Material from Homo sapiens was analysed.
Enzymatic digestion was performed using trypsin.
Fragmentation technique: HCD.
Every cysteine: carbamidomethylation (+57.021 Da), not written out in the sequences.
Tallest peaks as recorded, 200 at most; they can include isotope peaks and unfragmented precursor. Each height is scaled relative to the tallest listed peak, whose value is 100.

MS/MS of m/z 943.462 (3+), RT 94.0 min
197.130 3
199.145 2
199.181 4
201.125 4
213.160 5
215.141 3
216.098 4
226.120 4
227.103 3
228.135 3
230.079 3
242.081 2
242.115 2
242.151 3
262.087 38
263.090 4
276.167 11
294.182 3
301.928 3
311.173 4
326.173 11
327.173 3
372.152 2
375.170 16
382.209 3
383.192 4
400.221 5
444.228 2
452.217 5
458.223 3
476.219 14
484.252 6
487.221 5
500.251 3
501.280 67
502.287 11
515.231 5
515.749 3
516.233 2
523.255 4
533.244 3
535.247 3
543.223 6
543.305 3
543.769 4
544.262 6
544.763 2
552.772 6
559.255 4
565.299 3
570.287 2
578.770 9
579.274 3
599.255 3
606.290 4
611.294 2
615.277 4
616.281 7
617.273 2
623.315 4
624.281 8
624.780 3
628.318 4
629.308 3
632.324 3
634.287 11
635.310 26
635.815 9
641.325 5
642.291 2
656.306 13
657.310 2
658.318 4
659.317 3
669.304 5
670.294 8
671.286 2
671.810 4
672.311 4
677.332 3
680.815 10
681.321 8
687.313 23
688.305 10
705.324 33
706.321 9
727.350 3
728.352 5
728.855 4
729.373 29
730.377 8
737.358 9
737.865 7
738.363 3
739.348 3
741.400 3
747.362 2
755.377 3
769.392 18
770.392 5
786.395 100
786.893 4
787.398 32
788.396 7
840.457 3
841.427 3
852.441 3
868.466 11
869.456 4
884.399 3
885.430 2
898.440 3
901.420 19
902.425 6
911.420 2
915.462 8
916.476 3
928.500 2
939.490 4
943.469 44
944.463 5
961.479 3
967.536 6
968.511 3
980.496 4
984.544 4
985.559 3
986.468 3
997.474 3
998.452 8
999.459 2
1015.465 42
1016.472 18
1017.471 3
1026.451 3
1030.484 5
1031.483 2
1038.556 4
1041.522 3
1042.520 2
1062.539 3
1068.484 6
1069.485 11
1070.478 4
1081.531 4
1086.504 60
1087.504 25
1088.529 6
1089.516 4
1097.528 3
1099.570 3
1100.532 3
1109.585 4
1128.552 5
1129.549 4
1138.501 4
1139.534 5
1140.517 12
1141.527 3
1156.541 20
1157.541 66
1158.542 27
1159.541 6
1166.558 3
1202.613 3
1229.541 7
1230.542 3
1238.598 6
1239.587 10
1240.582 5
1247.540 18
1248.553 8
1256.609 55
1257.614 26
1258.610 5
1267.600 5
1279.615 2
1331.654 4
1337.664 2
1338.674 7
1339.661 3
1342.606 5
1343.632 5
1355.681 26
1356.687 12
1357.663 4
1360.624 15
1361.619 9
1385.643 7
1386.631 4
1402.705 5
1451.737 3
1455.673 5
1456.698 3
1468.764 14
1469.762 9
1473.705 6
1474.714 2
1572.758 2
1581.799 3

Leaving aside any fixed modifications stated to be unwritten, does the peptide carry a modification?
Yes. Modification entry: oxidation on M2.

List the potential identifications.
NM[+15.9949]ITGTAPLDGCILVVAANDGPMPQTR
Chance of being right: 0.99
Other contenders: none in contention

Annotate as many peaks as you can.
786.395 y7 | 501.280 y4 | 1157.541 y11 | 1086.504 y10 | 1256.609 y12 | 943.469 prec^3 | 1015.465 y9 | 262.087 b2 | 705.324 b7 | 787.398 y7 iso1 | 729.373 y6 | 1158.542 y11 iso1 | 1257.614 y12 iso1 | 1355.681 y13 | 1087.504 y10 iso1 | 687.313 b7-18 | 901.420 y8 | 1016.472 y9 iso1 | 1247.540 b12 | 375.170 b3 | 1360.624 b13 | 1468.764 y14 | 476.219 b4 | 656.306 internal-PLDGCI | 1356.687 y13 iso1 | 1140.517 y11-17 | 326.173 internal-PLD | 502.287 y4 iso1 | 634.287 b6 | 276.167 y2 | 688.305 b7-17 | 1239.587 y12-17 | 1361.619 b13 iso1 | 1469.762 y14 iso1 | 730.377 y6 iso1 | 1248.553 b12 iso1 | 915.462 b9 | 1229.541 b12-18 | 788.396 y7 iso2 | 616.281 b6-18 | 902.425 y8 iso1 | 1238.598 y12-18 | 1473.705 b14 | 484.252 y4-17 | 543.223 internal-PLDGC | 1159.541 y11 iso2 | 1068.484 y10-18 | 1139.534 y11-18 | 515.231 b5-18 | 1342.606 b13-18 | 1258.610 y12 iso2 | 1240.582 y12-17 iso1 | 213.160 internal-LV | 641.325 b7-64 | 1030.484 b10 | 383.192 internal-PLDG | 606.290 a6 | 263.090 b2 iso1 | 1357.663 y26^2 | 311.173 b3-64 | 226.120 internal-PQ | 884.399 y8-17 | 1230.542 b12-18 iso1 | 197.130 internal-IT-18 | 242.151 internal-VAA | 215.141 internal-IT | 898.440 b9-17 | 535.247 y10-17^2 | 1141.527 y11-17 iso1 | 1017.471 y9 iso2 | 1451.737 y14-17 | 1062.539 y20^2 | 677.332 a7 | 632.324 y5 | 533.244 b5 | 230.079 internal-ND | 1031.483 b10 iso1 | 570.287 b6-64 | 444.228 internal-GCIL | 657.310 internal-PLDGCI iso1 | 199.145 internal-VV | 1337.664 y13-18 | 1474.714 b14 iso1 | 372.152 internal-AAND | 516.233 b5-18 iso1

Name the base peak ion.
Ion: y7. m/z: 786.395. Corresponds to the last 7 residues (GPMPQTR), charge 1+.